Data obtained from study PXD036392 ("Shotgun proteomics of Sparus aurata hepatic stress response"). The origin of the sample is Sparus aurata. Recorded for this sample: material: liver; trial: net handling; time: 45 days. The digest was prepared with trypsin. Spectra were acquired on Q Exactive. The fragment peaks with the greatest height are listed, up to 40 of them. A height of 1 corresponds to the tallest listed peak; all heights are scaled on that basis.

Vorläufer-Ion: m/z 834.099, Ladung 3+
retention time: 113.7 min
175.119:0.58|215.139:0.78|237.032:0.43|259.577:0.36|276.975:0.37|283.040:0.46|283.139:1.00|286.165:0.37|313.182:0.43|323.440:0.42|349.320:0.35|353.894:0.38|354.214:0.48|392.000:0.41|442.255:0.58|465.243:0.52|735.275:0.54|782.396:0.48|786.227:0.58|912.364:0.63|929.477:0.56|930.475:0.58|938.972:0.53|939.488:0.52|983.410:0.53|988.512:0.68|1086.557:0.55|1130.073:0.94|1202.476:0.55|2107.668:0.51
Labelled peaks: {"175.119": "y1 +R", "929.477": "y8", "465.243": "y8 2+", "782.396": "y14 2+", "938.972": "y17 2+ +EAL", "988.512": "y18 2+ +V", "215.139": "a2", "283.139": "int(PAN)", "930.475": "y8 iso1"}
Candidates, best first:
1. ELPANVEALLATPHDPLADRSDR, weak
Measured neutral mass: 2499.275 Da